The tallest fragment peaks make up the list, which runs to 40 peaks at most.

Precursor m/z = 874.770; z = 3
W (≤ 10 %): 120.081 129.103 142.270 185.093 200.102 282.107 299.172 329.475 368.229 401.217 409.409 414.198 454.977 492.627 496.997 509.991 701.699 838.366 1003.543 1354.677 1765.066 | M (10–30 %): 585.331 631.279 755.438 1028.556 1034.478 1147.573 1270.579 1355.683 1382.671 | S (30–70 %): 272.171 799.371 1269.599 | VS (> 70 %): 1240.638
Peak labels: {"y(2)": 272.171, "y(3)": 401.217, "y(5)": 585.331, "y(7)": 755.438, "y(9)": 1028.556, "y(11)": 1240.638, "y(22)^2+": 1147.573, "b(5)": 631.279, "b(7)": 799.371, "b(12)": 1269.599, "b(13)": 1382.671, "a(13)": 1354.677, "internal-PS": 185.093, "internal-QGL": 299.172, "internal-PSTQ": 414.198, "a(13) iso1": 1355.683}
Peptide call: (carb)-RESNTPAPSTQGLPDSWGIIAEPR (90%)
Intensity explained: 73% | Neutral mass: 2621.288 Da

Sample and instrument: Organism(s): Homo sapiens. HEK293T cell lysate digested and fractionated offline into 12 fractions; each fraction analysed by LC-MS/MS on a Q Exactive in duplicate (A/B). Sample details: strain: HEK293T; material: cells; method: Q Exactive, data-dependent MS/MS. The protein sample was treated with trypsin for digestion. The fragmentation method was HCD.